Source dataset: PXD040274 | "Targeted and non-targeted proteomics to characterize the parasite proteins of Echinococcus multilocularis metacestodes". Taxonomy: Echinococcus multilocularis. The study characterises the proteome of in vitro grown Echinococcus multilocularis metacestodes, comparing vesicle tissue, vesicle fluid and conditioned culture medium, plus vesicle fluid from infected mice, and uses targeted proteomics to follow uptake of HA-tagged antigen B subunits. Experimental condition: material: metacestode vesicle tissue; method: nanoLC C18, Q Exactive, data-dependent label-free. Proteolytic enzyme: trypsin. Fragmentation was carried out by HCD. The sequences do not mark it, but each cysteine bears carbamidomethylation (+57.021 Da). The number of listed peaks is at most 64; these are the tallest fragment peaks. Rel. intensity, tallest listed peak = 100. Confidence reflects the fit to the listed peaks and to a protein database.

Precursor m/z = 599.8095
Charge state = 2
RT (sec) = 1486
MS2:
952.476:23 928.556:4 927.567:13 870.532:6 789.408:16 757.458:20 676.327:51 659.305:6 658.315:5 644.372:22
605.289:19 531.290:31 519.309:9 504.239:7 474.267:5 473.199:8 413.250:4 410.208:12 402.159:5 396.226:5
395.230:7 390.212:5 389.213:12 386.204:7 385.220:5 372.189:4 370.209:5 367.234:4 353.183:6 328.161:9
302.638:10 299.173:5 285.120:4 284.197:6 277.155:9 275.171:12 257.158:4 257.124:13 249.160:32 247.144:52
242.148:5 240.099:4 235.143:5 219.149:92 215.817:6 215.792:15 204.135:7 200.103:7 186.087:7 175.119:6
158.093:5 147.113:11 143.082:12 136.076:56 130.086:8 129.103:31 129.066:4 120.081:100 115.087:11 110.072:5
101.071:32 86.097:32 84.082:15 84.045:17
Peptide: FVYIATDNAGK, probability 99%
Formula: C55H83N13O17
Calculated mass: 1197.6030 Da
Precursor mass error: +1.2 ppm
Cleavages seen: 9 of 10
Source protein: Eukaryotic translation initiation factor 3 subunit B (EmuJ_000445000, A0A068Y295)
Protein positions: 433-443
Neutral mass: 1197.604 Da
Fragment matches:
| m/z | ion |
|---|---|
| 120.081 | imm(F) |
| 219.149 | a2 |
| 136.076 | imm(Y) |
| 247.144 | b2 |
| 676.327 | y7 |
| 86.097 | imm(L/I) |
| 249.160 | internal YI-CO |
| 101.071 | internal AG-CO |
| 129.103 | y1-H2O |
| 952.476 | y9 |
| 605.289 | y6 |
| 789.408 | y8 |
| 84.082 | imm(K-NH3) |
| 410.208 | b3 |
| 275.171 | y3 |
| 389.213 | y4 |
| 147.113 | y1 |
| 277.155 | internal YI |
| 130.086 | y1-NH3 |
| 204.135 | y2 |
| 504.239 | y5 |
| 186.087 | internal NA |
| 386.204 | y8-H2O++ |
| 659.305 | y7-NH3 |
| 402.159 | internal ATDN |
| 658.315 | y7-H2O |
| 158.093 | internal NA-CO |
| 372.189 | y4-NH3 |
| 129.066 | internal AG |
Probable second peptide in the scan: AAQGLLLGAQQK (2+), giving b2 143.082, b4 328.161, y4 474.267, y5 531.290, y6 644.372, y7 757.458, y9 927.567